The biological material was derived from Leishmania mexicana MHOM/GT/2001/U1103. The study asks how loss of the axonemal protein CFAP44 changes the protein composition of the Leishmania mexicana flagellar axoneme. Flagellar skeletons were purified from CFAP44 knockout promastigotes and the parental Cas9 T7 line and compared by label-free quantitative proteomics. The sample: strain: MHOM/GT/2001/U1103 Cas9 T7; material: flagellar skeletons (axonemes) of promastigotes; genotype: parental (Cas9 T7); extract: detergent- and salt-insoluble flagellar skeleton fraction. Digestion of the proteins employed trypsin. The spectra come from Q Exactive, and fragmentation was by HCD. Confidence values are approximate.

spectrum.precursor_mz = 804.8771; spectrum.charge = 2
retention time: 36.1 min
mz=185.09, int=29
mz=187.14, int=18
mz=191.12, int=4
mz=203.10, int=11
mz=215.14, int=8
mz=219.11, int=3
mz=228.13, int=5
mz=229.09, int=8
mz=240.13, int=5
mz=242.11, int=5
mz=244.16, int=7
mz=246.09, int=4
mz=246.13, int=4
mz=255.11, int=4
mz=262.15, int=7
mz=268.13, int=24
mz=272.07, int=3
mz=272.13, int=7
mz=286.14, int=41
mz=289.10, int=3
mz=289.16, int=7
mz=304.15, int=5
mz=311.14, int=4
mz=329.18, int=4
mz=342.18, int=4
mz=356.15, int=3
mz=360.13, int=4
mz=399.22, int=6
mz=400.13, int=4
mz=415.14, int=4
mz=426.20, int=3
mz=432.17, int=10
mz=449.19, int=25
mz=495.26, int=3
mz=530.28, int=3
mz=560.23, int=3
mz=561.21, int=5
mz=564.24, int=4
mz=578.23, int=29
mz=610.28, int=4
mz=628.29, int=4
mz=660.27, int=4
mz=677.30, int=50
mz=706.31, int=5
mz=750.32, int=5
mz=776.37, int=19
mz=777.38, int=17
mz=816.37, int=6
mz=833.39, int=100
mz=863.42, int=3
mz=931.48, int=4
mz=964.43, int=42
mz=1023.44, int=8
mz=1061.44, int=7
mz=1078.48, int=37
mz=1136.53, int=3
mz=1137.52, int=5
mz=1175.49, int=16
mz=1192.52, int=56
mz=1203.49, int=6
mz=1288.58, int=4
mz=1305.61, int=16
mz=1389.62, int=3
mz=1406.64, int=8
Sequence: TTTLNNMGVVEC(cam)NR, near certain, 99%
PTMs: carbamidomethylation on C12
Matched intensity: 62%
Cleavages seen: 9 of 13
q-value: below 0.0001
Protein match: Uncharacterized protein (LMXM_06_0440, E9AKS3)
Residues: 218-231
Taxon: Leishmania mexicana
Observed mass: 1607.740 Da
Order taken from the database: M7-V9, N13-R14
Peak identities:
1192.52	y10
677.30	y5
964.43	y8
286.14	b3-H2O
1078.48	y9
185.09	b2-H2O
578.23	y4
449.19	y3
187.14	int. TL-CO
1305.61	y11
1175.49	y10-NH3
203.10	b2
432.17	y3-NH3
1406.64	y12
229.09	int. NN
215.14	int. TL
289.16	y2
272.13	y2-NH3
399.22	b4-H2O
561.21	y4-NH3
304.15	b3
228.13	int. LN
628.29	b6-NH3
360.13	int. NNM
660.27	y5-NH3
246.09	int. NM
329.18	int. TLN
1288.58	y11-NH3
342.18	int. LNN
560.23	y4-H2O
1389.62	y12-NH3